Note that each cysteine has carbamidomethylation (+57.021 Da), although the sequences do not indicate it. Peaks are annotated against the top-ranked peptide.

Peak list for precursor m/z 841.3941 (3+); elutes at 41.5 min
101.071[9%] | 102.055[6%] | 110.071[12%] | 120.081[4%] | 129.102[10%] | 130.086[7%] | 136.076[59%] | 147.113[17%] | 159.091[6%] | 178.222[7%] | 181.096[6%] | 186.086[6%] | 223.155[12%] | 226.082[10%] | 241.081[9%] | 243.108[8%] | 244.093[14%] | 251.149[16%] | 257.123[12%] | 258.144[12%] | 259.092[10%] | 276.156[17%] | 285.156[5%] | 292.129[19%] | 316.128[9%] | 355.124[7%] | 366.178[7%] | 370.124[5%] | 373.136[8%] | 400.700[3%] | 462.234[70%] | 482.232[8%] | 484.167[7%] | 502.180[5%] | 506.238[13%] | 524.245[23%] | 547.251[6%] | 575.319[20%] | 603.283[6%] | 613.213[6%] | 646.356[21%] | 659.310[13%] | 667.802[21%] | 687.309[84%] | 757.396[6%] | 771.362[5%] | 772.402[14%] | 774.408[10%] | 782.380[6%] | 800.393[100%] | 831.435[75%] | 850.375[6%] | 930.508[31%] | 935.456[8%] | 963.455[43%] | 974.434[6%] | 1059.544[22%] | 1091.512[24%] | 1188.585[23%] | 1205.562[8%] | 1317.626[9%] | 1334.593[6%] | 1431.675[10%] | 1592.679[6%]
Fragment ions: 101.071 -> imm(Q), 102.055 -> imm(E), 110.071 -> imm(H), 129.102 -> y(1)-H2O, 130.086 -> y(1)-NH3, 136.076 -> imm(Y), 147.113 -> y(1), 159.091 -> imm(W), 186.086 -> int. GQ, 223.155 -> a(2), 226.082 -> int. NE-H2O, 241.081 -> int. EE-H2O, 243.108 -> int. QN, 244.093 -> int. NE, 251.149 -> b(2), 257.123 -> int. GQA, 258.144 -> y(2)-H2O, 259.092 -> int. EE, 276.156 -> y(2), 285.156 -> int. VGQ, 292.129 -> int. YQ, 316.128 -> int. WE, 355.124 -> int. NEE-H2O, 366.178 -> b(3), 373.136 -> int. NEE, 400.700 -> b(7)++, 462.234 -> y(3), 482.232 -> b(8)++, 502.180 -> int. NEEE, 506.238 -> b(5)-H2O, 524.245 -> b(5), 575.319 -> y(4), 603.283 -> b(10)++, 646.356 -> y(5), 659.310 -> y(11)++, 667.802 -> b(11)++, 687.309 -> b(6), 757.396 -> y(6)-NH3, 771.362 -> y(13)-H2O++, 772.402 -> a(7), 774.408 -> y(6), 782.380 -> b(7)-H2O, 800.393 -> b(7), 831.435 -> y(7), 930.508 -> y(8), 935.456 -> a(8), 963.455 -> b(8), 974.434 -> b(17)++, 1059.544 -> y(9), 1091.512 -> b(9), 1188.585 -> y(10), 1205.562 -> b(10), 1317.626 -> y(11), 1334.593 -> b(11), 1431.675 -> y(12), 1592.679 -> b(13)
First choice: HIDSAYLYQNEEEVGQAIWEK - 90%
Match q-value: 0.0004
Measured neutral mass: 2521.160 Da

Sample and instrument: Synthetic tryptic peptide pools, 1 h LC gradient, Orbitrap Fusion Lumos, DDA with HCD, ion trap CID, ETD fragmentation methods. The sample: run type: standard; material: synthetic tryptic peptide pool. Fragmentation method: HCD. No biological sample was used; the peptides were synthesised.